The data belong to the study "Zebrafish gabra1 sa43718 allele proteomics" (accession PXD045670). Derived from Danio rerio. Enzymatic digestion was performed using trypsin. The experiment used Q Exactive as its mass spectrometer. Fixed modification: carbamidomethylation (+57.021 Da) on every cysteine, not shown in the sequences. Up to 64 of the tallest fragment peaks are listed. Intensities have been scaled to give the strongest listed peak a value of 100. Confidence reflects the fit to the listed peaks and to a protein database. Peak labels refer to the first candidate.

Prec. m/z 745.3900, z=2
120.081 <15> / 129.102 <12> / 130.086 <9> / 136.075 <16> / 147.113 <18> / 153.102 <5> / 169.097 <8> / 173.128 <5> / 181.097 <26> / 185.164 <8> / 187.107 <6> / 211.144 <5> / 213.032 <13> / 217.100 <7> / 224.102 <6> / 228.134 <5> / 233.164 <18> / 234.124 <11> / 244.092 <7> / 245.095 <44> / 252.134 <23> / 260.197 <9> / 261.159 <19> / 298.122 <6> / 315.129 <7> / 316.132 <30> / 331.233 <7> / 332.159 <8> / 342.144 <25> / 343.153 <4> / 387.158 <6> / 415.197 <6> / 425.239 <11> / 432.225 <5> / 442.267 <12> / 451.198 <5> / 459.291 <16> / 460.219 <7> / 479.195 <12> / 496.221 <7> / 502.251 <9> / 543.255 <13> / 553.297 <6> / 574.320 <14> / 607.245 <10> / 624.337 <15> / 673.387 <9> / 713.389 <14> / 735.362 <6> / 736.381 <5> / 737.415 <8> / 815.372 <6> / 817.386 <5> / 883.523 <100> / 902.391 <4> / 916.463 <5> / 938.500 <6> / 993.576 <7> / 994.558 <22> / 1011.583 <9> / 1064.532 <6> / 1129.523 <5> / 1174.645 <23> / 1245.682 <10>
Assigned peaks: y1-H2O (129.102), y1-NH3 (130.086), Imm-Y (136.075), y1 (147.113), int. PA (169.097), b2-CH4SO (181.097), int. PL (211.144), a2 (217.100), int. DQ (244.092), b2 (245.095), b3-CH4SO (252.134), y2 (260.197), b3-H2O (298.122), int. DQA (315.129), b3 (316.132), y3 (331.233), int. PAY (332.159), b4-CH4SO (415.197), int. PLVD (425.239), y8 2+ (442.267), a4 (451.198), y4 (459.291), int. PAYQ (460.219), b4 (479.195), b5-CH4SO (543.255), int. PLVDQ (553.297), y5 (574.320), int. PLVDQA (624.337), y6 (673.387), precursor-CH4SO 2+ (713.389), precursor-H2O 2+ (736.381), b7 (817.386), y8 (883.523), b8 (916.463), y9-H2O (993.576), y9-NH3 (994.558), y9 (1011.583), y10 (1174.645), y11 (1245.682)
Likeliest peptide: M(+15.99)PAYQPLVDQAIK
Probability correct: 0.99
PTMs: oxidation on M1
Chemical formula: C67H108N16O20S
Precursor error: +0.5 ppm
Intensity explained: 72%
Bond coverage: 10 of 12
Species: Danio rerio